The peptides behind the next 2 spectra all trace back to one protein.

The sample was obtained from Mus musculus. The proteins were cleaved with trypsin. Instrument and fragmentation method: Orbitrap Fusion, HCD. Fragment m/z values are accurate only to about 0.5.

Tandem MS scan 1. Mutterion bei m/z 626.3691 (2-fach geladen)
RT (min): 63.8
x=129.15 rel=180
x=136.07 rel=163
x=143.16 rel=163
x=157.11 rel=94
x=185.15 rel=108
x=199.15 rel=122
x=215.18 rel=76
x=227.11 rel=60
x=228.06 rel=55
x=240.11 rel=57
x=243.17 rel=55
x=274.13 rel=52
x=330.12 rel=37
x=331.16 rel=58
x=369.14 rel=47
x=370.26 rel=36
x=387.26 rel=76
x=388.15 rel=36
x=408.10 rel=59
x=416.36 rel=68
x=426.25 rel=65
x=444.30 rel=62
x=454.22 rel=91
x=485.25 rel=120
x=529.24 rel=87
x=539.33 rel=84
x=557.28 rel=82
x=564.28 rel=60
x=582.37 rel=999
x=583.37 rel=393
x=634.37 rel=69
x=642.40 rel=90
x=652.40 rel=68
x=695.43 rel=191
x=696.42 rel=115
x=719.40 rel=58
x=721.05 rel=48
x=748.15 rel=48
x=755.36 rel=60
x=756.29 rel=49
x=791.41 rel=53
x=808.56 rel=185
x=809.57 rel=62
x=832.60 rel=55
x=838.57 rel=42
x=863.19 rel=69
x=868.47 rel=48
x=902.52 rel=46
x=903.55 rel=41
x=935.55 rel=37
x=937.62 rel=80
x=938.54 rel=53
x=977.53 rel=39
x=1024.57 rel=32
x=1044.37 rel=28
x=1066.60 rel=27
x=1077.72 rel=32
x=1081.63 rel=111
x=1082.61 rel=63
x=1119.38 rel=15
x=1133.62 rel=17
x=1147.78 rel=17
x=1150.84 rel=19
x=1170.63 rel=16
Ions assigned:
  582.37 y5
  583.37 y5 isotope
  695.43 y6
  808.56 y7
  129.15 y1-18
  143.16 a2
  485.25 y4
  1081.63 y10
  642.40 a7
  529.24 a6
  539.33 b6-18
  557.28 b6
  937.62 y8
  416.36 a5
  652.40 b7-18
  426.25 b5-18
  1082.61 y10 isotope
  444.30 b5
  809.57 y7 isotope
  564.28 y5-18
  243.17 y2-17
  938.54 y8 isotope
  1077.72 a11
  1024.57 y9
Sequence: GLGSELLPPQLK
Reliability: 99%

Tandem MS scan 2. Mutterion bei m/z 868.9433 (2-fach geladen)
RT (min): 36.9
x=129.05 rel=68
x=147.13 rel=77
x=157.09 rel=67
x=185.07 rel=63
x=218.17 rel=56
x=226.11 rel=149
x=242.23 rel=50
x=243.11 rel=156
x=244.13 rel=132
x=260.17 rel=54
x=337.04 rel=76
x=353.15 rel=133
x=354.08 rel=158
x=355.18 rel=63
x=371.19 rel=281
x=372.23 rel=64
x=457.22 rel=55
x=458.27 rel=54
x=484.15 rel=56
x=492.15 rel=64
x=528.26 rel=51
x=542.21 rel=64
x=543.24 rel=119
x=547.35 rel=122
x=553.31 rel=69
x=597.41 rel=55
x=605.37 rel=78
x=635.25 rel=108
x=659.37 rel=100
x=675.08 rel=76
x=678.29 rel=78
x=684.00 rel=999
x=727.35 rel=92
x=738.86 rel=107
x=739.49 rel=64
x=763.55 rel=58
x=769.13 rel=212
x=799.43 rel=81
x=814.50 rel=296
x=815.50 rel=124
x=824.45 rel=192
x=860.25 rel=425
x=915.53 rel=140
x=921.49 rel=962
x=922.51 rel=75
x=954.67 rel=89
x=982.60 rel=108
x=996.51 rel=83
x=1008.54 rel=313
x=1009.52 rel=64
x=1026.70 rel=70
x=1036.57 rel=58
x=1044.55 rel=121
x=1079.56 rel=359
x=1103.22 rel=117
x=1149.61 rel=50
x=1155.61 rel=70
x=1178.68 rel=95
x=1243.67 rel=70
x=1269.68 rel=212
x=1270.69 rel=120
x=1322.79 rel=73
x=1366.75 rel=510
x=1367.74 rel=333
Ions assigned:
  684.00 y13(2+)
  1366.75 y13
  860.25 precursor-18(2+)
  1367.74 y13 isotope
  814.50 y8
  371.19 b3
  1269.68 y12
  354.08 b3-17
  243.11 b2
  226.11 b2-17
  915.53 y9
  353.15 b3-18
  815.50 y8 isotope
  547.35 y5
  1044.55 y10
  1270.69 y12 isotope
  635.25 y12(2+)
  738.86 y14-18(2+)
  147.13 y1
  1155.61 y11-17
  1026.70 y10-18
  129.05 y1-18
  372.23 b3 isotope
  218.17 y2
Sequence: QNQPPQETPGISELAK
Reliability: 98%

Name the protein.
Dystonin (Dst, Q91ZU6).